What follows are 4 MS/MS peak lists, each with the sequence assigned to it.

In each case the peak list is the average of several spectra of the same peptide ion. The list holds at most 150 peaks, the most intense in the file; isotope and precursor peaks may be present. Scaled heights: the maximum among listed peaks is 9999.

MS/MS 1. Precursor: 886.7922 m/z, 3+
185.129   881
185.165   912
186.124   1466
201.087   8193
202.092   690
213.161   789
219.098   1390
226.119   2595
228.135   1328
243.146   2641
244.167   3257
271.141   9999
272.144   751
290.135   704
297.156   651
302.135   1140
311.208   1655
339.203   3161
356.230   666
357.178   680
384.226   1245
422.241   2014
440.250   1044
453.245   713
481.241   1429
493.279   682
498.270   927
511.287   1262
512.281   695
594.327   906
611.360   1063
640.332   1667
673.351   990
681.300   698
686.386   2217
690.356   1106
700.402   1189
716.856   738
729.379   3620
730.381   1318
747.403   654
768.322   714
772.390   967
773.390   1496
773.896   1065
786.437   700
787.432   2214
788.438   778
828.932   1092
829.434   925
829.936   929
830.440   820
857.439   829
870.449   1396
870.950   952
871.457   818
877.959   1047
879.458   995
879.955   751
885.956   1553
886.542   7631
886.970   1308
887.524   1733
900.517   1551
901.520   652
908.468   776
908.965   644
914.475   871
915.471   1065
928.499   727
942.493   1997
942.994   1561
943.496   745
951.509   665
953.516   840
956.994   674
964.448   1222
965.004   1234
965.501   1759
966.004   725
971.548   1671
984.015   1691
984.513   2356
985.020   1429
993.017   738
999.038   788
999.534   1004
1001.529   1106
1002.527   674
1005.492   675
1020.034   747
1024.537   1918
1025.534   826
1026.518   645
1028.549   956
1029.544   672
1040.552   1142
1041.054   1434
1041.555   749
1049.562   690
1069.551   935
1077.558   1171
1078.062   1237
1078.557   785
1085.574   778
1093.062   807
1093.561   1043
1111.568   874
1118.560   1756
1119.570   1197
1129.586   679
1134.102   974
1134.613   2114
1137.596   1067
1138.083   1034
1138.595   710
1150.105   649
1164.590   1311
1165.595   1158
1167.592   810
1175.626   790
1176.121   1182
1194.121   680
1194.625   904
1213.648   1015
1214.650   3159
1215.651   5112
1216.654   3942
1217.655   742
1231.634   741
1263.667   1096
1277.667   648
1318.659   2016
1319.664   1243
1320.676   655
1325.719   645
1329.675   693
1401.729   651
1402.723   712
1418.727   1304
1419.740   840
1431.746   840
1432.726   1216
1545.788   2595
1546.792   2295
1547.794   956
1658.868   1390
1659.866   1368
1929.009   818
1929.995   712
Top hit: (+58.01)-ATLKPEGQAALDQLYSQLSNLDPK (confidence 90%)
Chemical formula: C116H188N30O41; Calculated monoisotopic mass: 2657.3548 Da; Explained intensity: 9%; Protein: Outer membrane protein A (ompA, P0A910); Protein positions: 228-251
Fragment ions:
- 244.167: y2
- 673.351: y6
- 786.437: y7
- 879.458: y16-18^2
- 879.955: y16-18^2 M+1
- 984.513: y9-17
- 1001.529: y9
- 1002.527: y9 M+1
- 1164.590: y10
- 1165.595: y10 M+1
- 1214.650: y22^2
- 1277.667: y11
- 1329.675: precursor^2

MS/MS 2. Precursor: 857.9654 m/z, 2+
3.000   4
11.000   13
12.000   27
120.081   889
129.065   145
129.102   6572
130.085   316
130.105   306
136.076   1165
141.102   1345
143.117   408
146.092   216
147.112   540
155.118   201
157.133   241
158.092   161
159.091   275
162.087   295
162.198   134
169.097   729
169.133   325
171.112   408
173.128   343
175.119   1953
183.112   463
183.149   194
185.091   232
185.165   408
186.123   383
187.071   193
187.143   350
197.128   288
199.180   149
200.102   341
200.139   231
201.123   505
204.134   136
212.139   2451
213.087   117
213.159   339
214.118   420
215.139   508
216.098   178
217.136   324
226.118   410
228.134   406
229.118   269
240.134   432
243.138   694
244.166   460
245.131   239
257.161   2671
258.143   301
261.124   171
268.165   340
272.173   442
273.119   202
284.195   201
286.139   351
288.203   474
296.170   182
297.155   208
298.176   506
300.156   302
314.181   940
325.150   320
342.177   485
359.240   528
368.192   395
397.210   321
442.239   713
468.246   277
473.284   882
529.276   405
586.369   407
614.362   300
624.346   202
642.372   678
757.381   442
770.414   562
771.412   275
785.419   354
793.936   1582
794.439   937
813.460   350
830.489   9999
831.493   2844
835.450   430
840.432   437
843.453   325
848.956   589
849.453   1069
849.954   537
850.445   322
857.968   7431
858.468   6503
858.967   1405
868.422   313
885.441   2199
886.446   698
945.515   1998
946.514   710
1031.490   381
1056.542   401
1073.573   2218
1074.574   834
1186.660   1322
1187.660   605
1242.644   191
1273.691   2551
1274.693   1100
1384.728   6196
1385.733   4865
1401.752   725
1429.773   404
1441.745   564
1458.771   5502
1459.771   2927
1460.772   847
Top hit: (+57.02)-AKGQSLQDPFLNALR (confidence 95%)
Chemical formula: C75H123N23O23; Calculated monoisotopic mass: 1713.9162 Da; Explained intensity: 75%; Protein: RNA-binding protein Hfq (hfq, P0A6X3); Protein positions: 2-16
Fragment ions:
- 120.081: F immonium
- 129.065: b1
- 158.092: y1-17
- 173.128: int SL-28
- 175.119: y1
- 183.112: int SL-18
- 185.091: int DP-28
- 186.123: int KG
- 200.139: int LN-28
- 201.123: int SL
- 213.087: int DP
- 216.098: int QS
- 217.136: int PF-28
- 228.134: int LN
- 240.134: b2-17
- 245.131: int PF
- 257.161: b2
- 273.119: int GQS
- 288.203: y2
- 296.170: b3-18
- 297.155: b3-17
- 314.181: b3
- 359.240: y3
- 442.239: b4
- 473.284: y4
- 529.276: b5
- 586.369: y5
- 624.346: b6-18
- 770.414: b7
- 771.412: b7 M+1
- 785.419: y14-17^2
- 793.936: y14^2
- 794.439: y14^2 M+1
- 813.460: y7-17
- 830.489: y7
- 831.493: y7 M+1
- 848.956: precursor-18^2
- 849.453: precursor-17^2
- 849.954: precursor-17^2 M+1
- 850.445: precursor-17^2 M+2
- 857.968: precursor^2
- 858.468: precursor^2 M+1
- 858.967: precursor^2 M+2
- 868.422: b8-17
- 885.441: b8
- 886.446: b8 M+1
- 945.515: y8
- 946.514: y8 M+1
- 1056.542: y9-17
- 1073.573: y9
- 1074.574: y9 M+1
- 1186.660: y10
- 1187.660: y10 M+1
- 1242.644: b11
- 1273.691: y11
- 1274.693: y11 M+1
- 1384.728: y12-17
- 1385.733: y12-17 M+1
- 1401.752: y12
- 1441.745: y13-17
- 1458.771: y13
- 1459.771: y13 M+1
- 1460.772: y13 M+2

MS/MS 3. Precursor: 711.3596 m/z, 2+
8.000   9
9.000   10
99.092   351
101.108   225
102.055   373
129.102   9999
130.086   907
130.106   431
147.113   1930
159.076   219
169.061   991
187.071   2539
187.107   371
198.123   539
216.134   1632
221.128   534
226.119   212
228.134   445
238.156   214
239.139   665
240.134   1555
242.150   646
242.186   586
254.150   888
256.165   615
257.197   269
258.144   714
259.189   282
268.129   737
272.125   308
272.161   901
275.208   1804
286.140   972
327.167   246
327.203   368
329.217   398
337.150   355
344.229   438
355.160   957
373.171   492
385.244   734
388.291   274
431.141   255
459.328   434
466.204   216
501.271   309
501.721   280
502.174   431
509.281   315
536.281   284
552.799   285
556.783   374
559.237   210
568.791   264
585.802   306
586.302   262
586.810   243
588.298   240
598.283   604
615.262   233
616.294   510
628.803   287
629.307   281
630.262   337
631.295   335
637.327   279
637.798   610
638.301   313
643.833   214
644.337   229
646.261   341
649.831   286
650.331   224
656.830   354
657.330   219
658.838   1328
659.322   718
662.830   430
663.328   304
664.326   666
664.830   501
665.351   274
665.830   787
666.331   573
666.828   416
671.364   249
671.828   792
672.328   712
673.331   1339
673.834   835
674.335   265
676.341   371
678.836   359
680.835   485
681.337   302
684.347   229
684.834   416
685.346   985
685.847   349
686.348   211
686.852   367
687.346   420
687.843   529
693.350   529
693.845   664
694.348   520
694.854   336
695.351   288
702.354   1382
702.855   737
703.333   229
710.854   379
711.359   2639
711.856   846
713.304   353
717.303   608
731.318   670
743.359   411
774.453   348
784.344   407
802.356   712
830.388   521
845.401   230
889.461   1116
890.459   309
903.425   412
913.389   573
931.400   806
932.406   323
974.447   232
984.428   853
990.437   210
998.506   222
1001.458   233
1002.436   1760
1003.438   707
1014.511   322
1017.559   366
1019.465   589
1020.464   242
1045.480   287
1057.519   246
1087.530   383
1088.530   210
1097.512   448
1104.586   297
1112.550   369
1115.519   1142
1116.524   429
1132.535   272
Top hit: EGVSKDDAEAL(+31.99)KK (confidence 99%)
Chemical formula: C58H100N16O25; Calculated monoisotopic mass: 1420.7046 Da; Explained intensity: 45%; Protein: Large ribosomal subunit protein bL12 (rplL, P0A7K2); Protein positions: 97-109
Fragment ions:
- 101.108: K immonium
- 102.055: a1
- 129.102: y1-18
- 130.086: y1-17
- 130.106: y1-18 M+1
- 147.113: y1
- 159.076: a2
- 169.061: b2-18
- 187.071: b2
- 257.197: y2-18
- 258.144: a3
- 268.129: b3-18
- 272.125: int AEA
- 275.208: y2
- 286.140: b3
- 355.160: b4-18
- 373.171: b4
- 431.141: int DDAE
- 466.204: b9^2
- 501.271: b5
- 501.721: b10^2
- 568.791: y10^2
- 588.298: a6
- 598.283: b6-18
- 616.294: b6
- 702.354: precursor-18^2
- 702.855: precursor-18^2 M+1
- 703.333: a7
- 711.359: precursor^2
- 711.856: precursor^2 M+1
- 713.304: b7-18
- 731.318: b7
- 784.344: b8-18
- 802.356: b8
- 913.389: b9-18
- 931.400: b9
- 932.406: b9 M+1
- 974.447: a10
- 984.428: b10-18
- 1002.436: b10
- 1003.438: b10 M+1

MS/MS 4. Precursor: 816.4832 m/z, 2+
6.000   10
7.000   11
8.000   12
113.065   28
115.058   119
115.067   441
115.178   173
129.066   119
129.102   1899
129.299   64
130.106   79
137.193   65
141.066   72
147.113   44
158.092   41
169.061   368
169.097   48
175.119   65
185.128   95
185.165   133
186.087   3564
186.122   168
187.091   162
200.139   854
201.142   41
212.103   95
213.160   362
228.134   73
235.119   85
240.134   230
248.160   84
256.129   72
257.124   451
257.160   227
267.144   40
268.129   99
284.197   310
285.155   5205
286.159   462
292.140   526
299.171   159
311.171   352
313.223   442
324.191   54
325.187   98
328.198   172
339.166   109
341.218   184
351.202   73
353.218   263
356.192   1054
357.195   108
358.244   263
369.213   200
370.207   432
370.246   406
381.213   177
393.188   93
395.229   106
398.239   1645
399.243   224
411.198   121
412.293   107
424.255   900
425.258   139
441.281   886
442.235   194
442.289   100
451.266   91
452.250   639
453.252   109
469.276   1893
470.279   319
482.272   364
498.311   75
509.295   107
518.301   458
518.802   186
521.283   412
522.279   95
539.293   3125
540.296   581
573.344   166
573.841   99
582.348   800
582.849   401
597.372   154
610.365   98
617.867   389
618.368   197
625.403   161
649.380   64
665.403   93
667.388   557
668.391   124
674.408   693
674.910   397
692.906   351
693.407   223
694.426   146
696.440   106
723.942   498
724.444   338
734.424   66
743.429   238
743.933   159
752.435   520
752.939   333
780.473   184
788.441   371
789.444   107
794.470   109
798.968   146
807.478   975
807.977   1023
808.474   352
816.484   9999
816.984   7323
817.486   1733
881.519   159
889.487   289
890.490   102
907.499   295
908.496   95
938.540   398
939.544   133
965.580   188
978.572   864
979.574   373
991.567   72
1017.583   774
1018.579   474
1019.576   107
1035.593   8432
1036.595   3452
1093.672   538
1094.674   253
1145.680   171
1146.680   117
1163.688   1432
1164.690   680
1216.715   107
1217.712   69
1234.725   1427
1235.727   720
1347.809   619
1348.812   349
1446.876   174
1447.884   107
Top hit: GQVLAKPGTIKPH(+57.02)TK (confidence 99%)
Chemical formula: C73H126N22O20; Calculated monoisotopic mass: 1630.9519 Da; Explained intensity: 87%
Fragment ions:
- 129.102: y1-18
- 130.106: y1-18 M+1
- 147.113: y1
- 158.092: a2
- 169.061: b2-17
- 185.128: int LA
- 185.165: int VL-28
- 186.087: b2
- 187.091: b2 M+1
- 200.139: int AK
- 201.142: int AK M+1
- 213.160: int VL
- 228.134: int QV
- 248.160: y2
- 256.129: int PGT
- 257.160: a3
- 267.144: b3-18
- 268.129: b3-17
- 284.197: int VLA
- 285.155: b3
- 286.159: b3 M+1
- 292.140: int PH(+57.02)
- 313.223: int LAK
- 341.218: int QVL
- 369.213: int PGTI
- 370.246: a4
- 381.213: b4-17
- 393.188: int PH(+57.02)T
- 398.239: b4
- 399.243: b4 M+1
- 412.293: int VLAK
- 441.281: a5
- 442.235: y3
- 442.289: a5 M+1
- 451.266: b5-18
- 452.250: b5-17
- 453.252: b5-17 M+1
- 469.276: b5
- 470.279: b5 M+1
- 509.295: y9-18^2
- 518.301: y9^2
- 518.802: y9^2 M+1
- 521.283: y4-18
- 522.279: y4-18 M+1
- 539.293: y4
- 540.296: y4 M+1
- 573.344: y10-18^2
- 573.841: y10-18^2 M+1
- 582.348: y10^2
- 582.849: y10^2 M+1
- 597.372: b6
- 617.867: y11^2
- 618.368: y11^2 M+1
- 649.380: y5-18
- 665.403: y12-18^2
- 667.388: y5
- 668.391: y5 M+1
- 674.408: y12^2
- 674.910: y12^2 M+1
- 692.906: b13^2
- 693.407: b13^2 M+1
- 694.426: b7
- 723.942: y13^2
- 724.444: y13^2 M+1
- 734.424: b8-17
- 743.429: b14^2
- 743.933: b14^2 M+1
- 780.473: y6
- 807.478: precursor-18^2
- 807.977: precursor-18^2 M+1
- 808.474: precursor-18^2 M+2
- 816.484: precursor^2
- 816.984: precursor^2 M+1
- 817.486: precursor^2 M+2
- 881.519: y7
- 938.540: y8
- 939.544: y8 M+1
- 965.580: b10
- 1017.583: y9-18
- 1018.579: y9-18 M+1
- 1019.576: y9-18 M+2
- 1035.593: y9
- 1036.595: y9 M+1
- 1093.672: b11
- 1094.674: b11 M+1
- 1145.680: y10-18
- 1146.680: y10-18 M+1
- 1163.688: y10
- 1164.690: y10 M+1
- 1216.715: y11-18
- 1217.712: y11-18 M+1
- 1234.725: y11
- 1235.727: y11 M+1
- 1347.809: y12
- 1348.812: y12 M+1
- 1446.876: y13
- 1447.884: y13 M+1

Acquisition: The sample comes from Escherichia coli. Ion dissociation was performed by HCD.